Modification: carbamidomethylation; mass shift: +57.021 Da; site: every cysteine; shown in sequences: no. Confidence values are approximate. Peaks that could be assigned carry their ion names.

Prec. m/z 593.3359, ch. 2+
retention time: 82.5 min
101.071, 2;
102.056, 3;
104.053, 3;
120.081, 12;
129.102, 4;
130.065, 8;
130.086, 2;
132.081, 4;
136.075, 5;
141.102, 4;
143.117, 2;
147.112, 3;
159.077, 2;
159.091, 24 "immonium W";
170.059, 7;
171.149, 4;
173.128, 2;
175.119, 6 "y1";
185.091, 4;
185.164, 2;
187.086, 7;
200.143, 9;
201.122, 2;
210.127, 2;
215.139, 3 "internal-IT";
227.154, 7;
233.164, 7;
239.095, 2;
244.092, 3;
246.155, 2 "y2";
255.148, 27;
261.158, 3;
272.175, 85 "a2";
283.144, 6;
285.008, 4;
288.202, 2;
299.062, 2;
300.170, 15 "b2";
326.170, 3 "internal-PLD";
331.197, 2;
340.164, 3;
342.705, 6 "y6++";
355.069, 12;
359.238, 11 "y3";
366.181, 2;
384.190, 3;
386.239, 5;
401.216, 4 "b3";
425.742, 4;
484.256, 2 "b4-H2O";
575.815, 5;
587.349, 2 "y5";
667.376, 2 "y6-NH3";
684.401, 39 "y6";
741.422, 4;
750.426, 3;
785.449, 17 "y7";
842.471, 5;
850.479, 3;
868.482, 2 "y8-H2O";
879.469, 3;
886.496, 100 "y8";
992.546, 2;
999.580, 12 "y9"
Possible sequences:
* WITTPLDIAR (confidence 99%)
Mods: none; Elemental formula: C55H88N14O15; Error: +1.6 ppm; Backbone bonds with an ion: 8 of 9; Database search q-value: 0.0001; Residues whose order the peaks leave open: L6-D7

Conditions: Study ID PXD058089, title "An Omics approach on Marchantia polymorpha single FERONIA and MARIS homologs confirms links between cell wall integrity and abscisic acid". The origin of the sample is Marchantia polymorpha. Experimental condition: run type: fraction series; material: thallus with rhizoids; pooled conditions: Tak-1, Tak-2, Mpfer-1, Mpmri-1; extract: strong cation exchange fractionation; fraction: SCX fraction 7. Proteins were cut into peptides with trypsin. The measurements used Q Exactive Plus as the mass spectrometer and HCD for fragmentation.